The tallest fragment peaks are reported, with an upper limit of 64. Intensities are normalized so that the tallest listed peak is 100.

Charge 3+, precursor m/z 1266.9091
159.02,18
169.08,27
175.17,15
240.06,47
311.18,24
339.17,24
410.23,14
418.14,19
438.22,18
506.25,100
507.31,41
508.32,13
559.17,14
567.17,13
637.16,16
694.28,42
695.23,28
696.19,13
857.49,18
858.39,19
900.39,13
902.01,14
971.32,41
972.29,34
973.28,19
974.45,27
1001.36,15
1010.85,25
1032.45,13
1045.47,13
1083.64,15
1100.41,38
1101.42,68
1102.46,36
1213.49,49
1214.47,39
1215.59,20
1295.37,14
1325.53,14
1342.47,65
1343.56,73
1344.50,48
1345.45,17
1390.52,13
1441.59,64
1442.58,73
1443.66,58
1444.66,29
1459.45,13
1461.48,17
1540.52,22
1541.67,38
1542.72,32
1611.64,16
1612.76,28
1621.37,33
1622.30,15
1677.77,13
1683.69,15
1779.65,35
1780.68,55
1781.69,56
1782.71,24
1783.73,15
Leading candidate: GSDWLGDQDAIHYMTEQAPAAVVELEN(+0.98)YGMPFSR - 65%; or GSDWLGDQDAIHYMTEQAPAAVVELENYGMPFSR isolated at M+1 - 10%; or GSDWLGDQDAIHYMTEQ(+0.98)APAAVVELENYGMPFSR - 5%
Explained peaks (best match): 175.17 (y1), 506.25 (y4), 637.16 (y5), 694.28 (y6), 857.49 (y7), 1101.42 (y9), 1214.47 (y10), 1343.56 (y11), 1442.58 (y12), 1541.67 (y13), 1612.76 (y14), 1683.69 (y15), 1780.68 (y16), 1677.77 (y30²⁺), 559.17 (b5), 1045.47 (b10), 1295.37 (b12), 1325.53 (y11-H2O), 1611.64 (y29-H2O²⁺), 1441.59 (b13-NH3), 418.14 (a4), 974.45 (b17²⁺ or b9), 1001.36 (b18-NH3²⁺ or b18-H2O²⁺), 159.02 (W immonium), 507.31 (y4+i), 1102.46 (y9+i), 1215.59 (y10+i), 1344.50 (y11+i), 1443.66 (y12+i), 1542.72 (y13+i), 1781.69 (y16+i)

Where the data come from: The sample originates from Homo sapiens. The sample: material: skeletal muscle biopsy; clinical group: healthy (no neuromuscular disorder); extract: whole tissue protein lysate, tryptic digest. Enzyme: trypsin. Setup: Orbitrap Fusion Lumos, HCD. The fragment scans are low resolution (about ±0.5 m/z).